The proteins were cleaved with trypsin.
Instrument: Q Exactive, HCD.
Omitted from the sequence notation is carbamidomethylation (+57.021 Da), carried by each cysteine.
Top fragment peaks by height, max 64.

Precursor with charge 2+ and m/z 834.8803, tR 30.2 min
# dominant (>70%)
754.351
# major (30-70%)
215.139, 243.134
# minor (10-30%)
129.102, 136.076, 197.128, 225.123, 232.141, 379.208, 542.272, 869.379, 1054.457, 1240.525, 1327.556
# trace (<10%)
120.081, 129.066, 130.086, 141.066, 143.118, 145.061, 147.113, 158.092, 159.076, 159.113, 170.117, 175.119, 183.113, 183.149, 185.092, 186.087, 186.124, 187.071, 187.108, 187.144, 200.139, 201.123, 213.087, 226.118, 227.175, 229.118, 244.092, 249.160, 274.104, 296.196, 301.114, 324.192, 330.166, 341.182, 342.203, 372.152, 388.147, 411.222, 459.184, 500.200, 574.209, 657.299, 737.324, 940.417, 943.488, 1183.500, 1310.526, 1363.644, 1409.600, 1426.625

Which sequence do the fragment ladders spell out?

The precursor at m/z 834.8803 with charge 2+ has a neutral mass of 1667.746 Da.

y series, C-terminal residue first, counted from water plus a proton (19.018):
y1 175.119: +156.101 = R
y2 232.141: +57.022 = G
y3 379.208: +147.067 = F
y4 542.272: +163.064 = Y
y5 657.299: +115.027 = D
y6 754.351: +97.052 = P
y7 869.379: +115.028 = D
y8 940.417: +71.038 = A
y9 1054.457: +114.040 = N
y10 1183.500: +129.043 = E
y11 1240.525: +57.025 = G
y12 1327.556: +87.031 = S
y13 1426.625: +99.069 = V
Beyond the last y ion, up to the whole peptide (MH+): 242.13 = a gap consistent with E + L/I, or K + N

b ladder, read from the N-terminal end, beginning with a proton (1.007):
b2 243.134: +242.127 = a gap consistent with E + L/I, or K + N
b3 342.203: +99.069 = V

That gives [242.127 Da]VSGENADPDYFGR; these steps do not settle the rest.

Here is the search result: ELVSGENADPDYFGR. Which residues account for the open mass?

EL accounts for the 242.127 gap (calc. 242.127).
The whole peptide comes to 1667.743 Da, against 1667.746 measured.

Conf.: 99%
Peak labels: 754.351 y6, 243.134 b2, 215.139 a2, 1327.556 y12, 542.272 y4, 136.076 Imm-Y, 869.379 y7, 1240.525 y11, 1054.457 y9, 379.208 y3, 225.123 b2-H2O, 232.141 y2, 120.081 Imm-F, 187.108 internal VS, 175.119 y1, 940.417 y8, 324.192 b3-H2O, 1183.500 y10, 274.104 internal SGE, 1426.625 y13, 342.203 b3, 187.071 internal GE, 213.087 internal DP, 411.222 b4-H2O, 159.076 internal GE-CO, 657.299 y5, 185.092 internal DP-CO, 737.324 y6-NH3, 186.087 internal NA, 159.113 internal VS-CO, 158.092 y1-NH3, 145.061 internal SG, 244.092 internal EN, 301.114 internal GEN, 372.152 internal GENA, 1310.526 y12-NH3, 1409.600 y13-NH3, 388.147 internal SGEN